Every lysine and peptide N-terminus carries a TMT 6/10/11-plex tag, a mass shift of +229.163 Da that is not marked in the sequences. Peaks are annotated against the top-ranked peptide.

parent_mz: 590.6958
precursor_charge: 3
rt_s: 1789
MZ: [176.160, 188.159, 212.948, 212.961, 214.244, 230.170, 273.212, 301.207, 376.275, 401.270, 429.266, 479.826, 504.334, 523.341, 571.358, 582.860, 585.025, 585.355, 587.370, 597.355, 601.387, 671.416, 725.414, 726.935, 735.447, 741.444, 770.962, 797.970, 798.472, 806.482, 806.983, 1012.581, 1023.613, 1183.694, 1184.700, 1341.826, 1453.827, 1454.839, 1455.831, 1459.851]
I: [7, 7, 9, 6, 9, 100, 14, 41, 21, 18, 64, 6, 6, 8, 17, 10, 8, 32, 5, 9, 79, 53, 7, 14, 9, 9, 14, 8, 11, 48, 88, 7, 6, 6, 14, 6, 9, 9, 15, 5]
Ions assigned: 376.275 y1, 504.334 y2, 601.387 y3, 479.826 y4 2+, 523.341 y5 2+, 587.370 y6 2+, 1341.826 y8, 671.416 y8 2+, 735.447 y9 2+, 301.207 b1, 429.266 b2, 597.355 b4, 725.414 b5, 585.355 b7 2+, 726.935 y9-NH3 2+, 273.212 a1, 401.270 a2, 585.025 precursor-NH3 3+, 741.444 int PAQSK, 230.170 intact tag
Rank 1: AQPAQSKPQK
Est. probability: 99%
Theoretical neutral mass: 1769.0768 Da | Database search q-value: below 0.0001 | Protein's organism: Equus caballus | Measured neutral mass: 1769.066 Da | Order taken from the database: P3-A4

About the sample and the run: The sample was taken from Equus caballus. Conditions of this sample: strain: Warmblood; material: gluteus medius muscle; mixed groups: myofibrillar myopathy and control horses in one TMT10 set; extract: RIPA buffer protein extract, tryptic peptides. The enzyme used for digestion was trypsin. The mass spectrometer was Q Exactive HF.